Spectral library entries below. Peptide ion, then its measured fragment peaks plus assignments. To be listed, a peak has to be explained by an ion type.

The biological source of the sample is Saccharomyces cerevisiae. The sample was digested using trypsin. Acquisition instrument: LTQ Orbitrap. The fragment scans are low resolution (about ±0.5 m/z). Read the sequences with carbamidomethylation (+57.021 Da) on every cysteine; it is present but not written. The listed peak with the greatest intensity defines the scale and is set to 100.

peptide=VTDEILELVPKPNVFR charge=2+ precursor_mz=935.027
632.4 13 y5
633.5 3 y5 M+1
671.4 3 b6
760.5 3 y6
782.4 3 b7-H2O
800.3 6 b7
801.4 2 b7 M+1
840.5 4 y7-NH3
857.5 100 y7
858.5 35 y7 M+1
895.5 5 b8-H2O
896.6 2 b8-H2O M+1
913.4 11 b8
914.4 4 b8 M+1
956.6 26 y8
957.5 8 y8 M+1
994.5 4 b9-H2O
1012.4 9 b9
1013.4 2 b9 M+1
1069.6 12 y9
1070.7 7 y9 M+1
1198.6 8 y10
1199.8 5 y10 M+1
1311.7 7 y11
1312.7 5 y11 M+1
Confidence in the match: 0.99